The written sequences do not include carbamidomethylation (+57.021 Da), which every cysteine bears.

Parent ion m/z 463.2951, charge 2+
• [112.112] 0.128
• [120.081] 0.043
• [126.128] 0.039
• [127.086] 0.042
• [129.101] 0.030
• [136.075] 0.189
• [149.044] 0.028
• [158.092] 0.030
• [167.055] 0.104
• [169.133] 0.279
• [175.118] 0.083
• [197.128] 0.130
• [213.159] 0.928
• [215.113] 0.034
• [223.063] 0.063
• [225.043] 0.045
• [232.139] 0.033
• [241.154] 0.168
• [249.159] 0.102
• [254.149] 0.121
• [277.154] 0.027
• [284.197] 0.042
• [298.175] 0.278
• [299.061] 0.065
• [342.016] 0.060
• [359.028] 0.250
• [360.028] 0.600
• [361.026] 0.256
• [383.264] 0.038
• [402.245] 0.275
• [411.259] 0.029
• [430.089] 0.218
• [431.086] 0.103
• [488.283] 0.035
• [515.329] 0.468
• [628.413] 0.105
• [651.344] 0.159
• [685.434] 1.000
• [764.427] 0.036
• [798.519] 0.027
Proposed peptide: [+26.0157]-TLGILGLGR, good
PTMs: an acetaldehyde adduct on the N-terminus; Theoretical neutral mass: 924.5757 Da; Precursor mass error: -0.0 ppm; Intensity explained: 53%; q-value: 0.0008
Peak labels: 158.092 (y1-17) | 175.118 (y1) | 213.159 (a2) | 215.113 (y2-17) | 232.139 (y2) | 241.154 (b2) | 284.197 (int LGI) | 298.175 (b3) | 383.264 (a4) | 402.245 (y4) | 411.259 (b4) | 515.329 (y5) | 628.413 (y6) | 685.434 (y7) | 798.519 (y8)

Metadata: The sample analysed here came from Homo sapiens. Recorded for this sample: strain: LN308 glioblastoma cell line; material: conditioned medium (secretome); medium: serum-free DMEM; extract: ethanol-precipitated proteins, tryptic digest. Protease used: trypsin. The mass spectrometer used was Q Exactive, with HCD as the fragmentation method.